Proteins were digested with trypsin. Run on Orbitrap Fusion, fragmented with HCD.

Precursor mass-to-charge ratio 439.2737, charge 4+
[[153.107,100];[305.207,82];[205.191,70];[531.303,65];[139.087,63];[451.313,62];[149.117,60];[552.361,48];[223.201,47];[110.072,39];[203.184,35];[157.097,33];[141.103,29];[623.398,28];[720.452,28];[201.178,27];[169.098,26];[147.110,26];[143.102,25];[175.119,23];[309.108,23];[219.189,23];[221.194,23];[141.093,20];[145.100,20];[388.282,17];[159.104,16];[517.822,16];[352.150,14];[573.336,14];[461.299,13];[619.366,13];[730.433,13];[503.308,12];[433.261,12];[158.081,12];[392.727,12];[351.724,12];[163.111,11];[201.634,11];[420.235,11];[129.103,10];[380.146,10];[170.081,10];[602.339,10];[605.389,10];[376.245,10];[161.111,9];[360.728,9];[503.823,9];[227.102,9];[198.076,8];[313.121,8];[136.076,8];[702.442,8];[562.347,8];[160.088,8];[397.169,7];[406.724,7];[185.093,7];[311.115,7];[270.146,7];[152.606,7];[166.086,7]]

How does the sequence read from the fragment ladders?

The precursor at m/z 439.2737, charge 4+, has a neutral mass of 1753.066 Da.

y-ion ladder, read starting at the C-terminus, from H2O plus a proton (19.018):
y1 451.313: +432.295 = K(+304.21)
y2 552.361: +101.048 = T
y3 623.398: +71.037 = A
y4 720.452: +97.054 = P
Gap from the last y ion to MH+: 1033.62 = residues left unassigned

The b ions, taken from the N-terminus, build up from a proton (1.007):
b2 531.303: +530.296 = a gap consistent with E + P, after taking off the terminal +304.21
b3 602.339: +71.036 = A

Given the precursor mass, the b ion at 602.339 and the y ion at 720.452 break bonds that are 432.29 apart: K(+304.21)

Partial sequence: {530.296}AK(itraq8)PATK(itraq8).

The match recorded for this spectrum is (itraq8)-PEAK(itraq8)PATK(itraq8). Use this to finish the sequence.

Gap 530.296 -> (itraq8)-PE (530.301)
Its calculated mass is 1753.087 Da, and the precursor gives 1753.066.

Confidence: high
Assigned peaks: 351.72 y4-18^2+, 360.73 y4^2+, 451.31 y1, 503.31 a2, 517.82 b4^2+, 531.30 b2, 552.36 y2, 602.34 b3, 605.39 y3-18, 623.40 y3, 702.44 y4-18, 720.45 y4, 730.43 EAK(itraq8)P internal